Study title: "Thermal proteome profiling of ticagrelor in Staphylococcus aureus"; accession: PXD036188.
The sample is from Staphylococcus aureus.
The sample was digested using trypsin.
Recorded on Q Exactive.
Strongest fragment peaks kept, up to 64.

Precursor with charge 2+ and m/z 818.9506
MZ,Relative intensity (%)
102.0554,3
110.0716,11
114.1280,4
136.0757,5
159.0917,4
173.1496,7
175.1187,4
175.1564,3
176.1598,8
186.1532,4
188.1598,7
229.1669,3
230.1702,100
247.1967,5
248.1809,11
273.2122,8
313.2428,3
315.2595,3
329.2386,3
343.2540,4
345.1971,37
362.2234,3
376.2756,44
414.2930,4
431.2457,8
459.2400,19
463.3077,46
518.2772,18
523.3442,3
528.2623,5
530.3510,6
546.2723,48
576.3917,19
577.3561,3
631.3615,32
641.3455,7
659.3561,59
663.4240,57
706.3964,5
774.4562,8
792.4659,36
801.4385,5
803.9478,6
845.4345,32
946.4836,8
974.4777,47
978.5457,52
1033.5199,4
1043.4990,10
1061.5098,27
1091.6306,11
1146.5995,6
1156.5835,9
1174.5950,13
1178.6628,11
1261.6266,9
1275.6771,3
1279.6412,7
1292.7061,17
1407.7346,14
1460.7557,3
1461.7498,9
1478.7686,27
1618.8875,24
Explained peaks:
- E immonium, 102.0554
- W immonium, 159.0917
- cleaved tag, 230.1702
- b1, 345.1971
- y1, 376.2756
- a2, 431.2457
- b2, 459.2400
- y2, 463.3077
- a3, 518.2772
- b3-H2O, 528.2623
- b3, 546.2723
- y3, 576.3917
- a4, 631.3615
- b4-H2O, 641.3455
- b4, 659.3561
- y4, 663.4240
- y5-H2O, 774.4562
- y5, 792.4659
- b5, 845.4345
- a6, 946.4836
- b6, 974.4777
- y6, 978.5457
- a7, 1033.5199
- b7-H2O, 1043.4990
- b7, 1061.5098
- y7, 1091.6306
- a8, 1146.5995
- b8-H2O, 1156.5835
- b8, 1174.5950
- y8, 1178.6628
- b9, 1261.6266
- y9-NH3, 1275.6771
- y9, 1292.7061
What it could be:
* (+229.16)-DNSLWESLSK(+229.16)	99%
Mods: a TMT 6/10/11-plex tag on the N-terminus and a TMT 6/10/11-plex tag on K10
Molecular formula: C67[13C]8H119N15[15N]2O23
Error: -0.4 ppm
Matched intensity: 79%
Bonds covered: 9 of 9
Order taken from the database: none